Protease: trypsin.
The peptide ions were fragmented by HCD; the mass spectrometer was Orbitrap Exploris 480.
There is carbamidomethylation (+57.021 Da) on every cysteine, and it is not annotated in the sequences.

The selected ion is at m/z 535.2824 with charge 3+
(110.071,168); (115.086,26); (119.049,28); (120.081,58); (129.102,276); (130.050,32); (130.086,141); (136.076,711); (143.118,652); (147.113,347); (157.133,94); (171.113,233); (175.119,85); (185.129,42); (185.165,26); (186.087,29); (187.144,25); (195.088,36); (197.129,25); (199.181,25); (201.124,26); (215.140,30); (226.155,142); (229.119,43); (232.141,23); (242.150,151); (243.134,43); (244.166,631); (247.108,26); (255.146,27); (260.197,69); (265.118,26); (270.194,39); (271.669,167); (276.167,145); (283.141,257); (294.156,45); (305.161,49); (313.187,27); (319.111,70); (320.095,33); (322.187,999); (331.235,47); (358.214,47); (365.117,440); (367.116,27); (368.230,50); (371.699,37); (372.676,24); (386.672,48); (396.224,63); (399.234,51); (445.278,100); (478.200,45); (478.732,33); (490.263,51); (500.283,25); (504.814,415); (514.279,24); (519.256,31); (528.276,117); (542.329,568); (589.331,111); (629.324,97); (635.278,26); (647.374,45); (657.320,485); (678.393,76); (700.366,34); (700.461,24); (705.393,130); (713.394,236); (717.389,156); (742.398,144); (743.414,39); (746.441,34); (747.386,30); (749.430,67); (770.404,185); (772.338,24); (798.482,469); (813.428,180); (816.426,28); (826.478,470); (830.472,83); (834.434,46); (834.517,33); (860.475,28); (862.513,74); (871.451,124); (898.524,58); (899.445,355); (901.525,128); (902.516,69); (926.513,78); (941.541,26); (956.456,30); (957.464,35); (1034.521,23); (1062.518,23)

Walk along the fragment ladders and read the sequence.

Precursor (3+) at m/z 535.2824: neutral mass 1602.825 Da.

y-ion ladder, read starting at the C-terminus, from H2O plus a proton (19.018):
y1 147.113: +128.095 = K
y2 260.197: +113.084 = L/I
y4 445.278: +185.081 = a gap that may be A + N, or G + Q (this step gives no order)
y5 542.329: +97.051 = P
y6 705.393: +163.064 = Y
y7 834.434: +129.041 = E
Difference between MH+ and the last y ion: 769.40 = a gap that this step does not resolve

b ions read from the N-terminal end; the starting point is a proton (1.007):
b2 270.194: +269.187 = a gap that may be L/I + R (this step gives no order)
b3 399.234: +129.040 = E
b4 528.276: +129.042 = E
b5 657.320: +129.044 = E
b6 770.404: +113.084 = L/I
b7 899.445: +129.041 = E
b8 1062.518: +163.073 = Y

Putting the steps together: {269.187}EEELEYP{185.081}LK. This is not a full sequence. Mass does not tell L from I, so L stands for either.

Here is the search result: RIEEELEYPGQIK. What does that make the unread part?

RI weighs 269.185, for the gap of 269.187.
GQ weighs 185.080, for the gap of 185.081.
Total: 1602.825 Da calculated, 1602.825 Da from the precursor.

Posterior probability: 0.99
Matched peaks: 129.10 is y1-H2O, 130.09 is y1-NH3, 136.08 is imm. Y, 147.11 is y1, 260.20 is y2, 270.19 is b2, 271.67 is y5²⁺, 283.14 is int PGQ, 396.22 is int PGQI, 399.23 is b3, 445.28 is y4, 500.28 is a4, 528.28 is b4, 542.33 is y5, 629.32 is a5, 657.32 is b5, 705.39 is y6, 770.40 is b6, 816.43 is y7-H2O, 834.43 is y7, 871.45 is a7, 899.45 is b7, 1034.52 is a8, 1062.52 is b8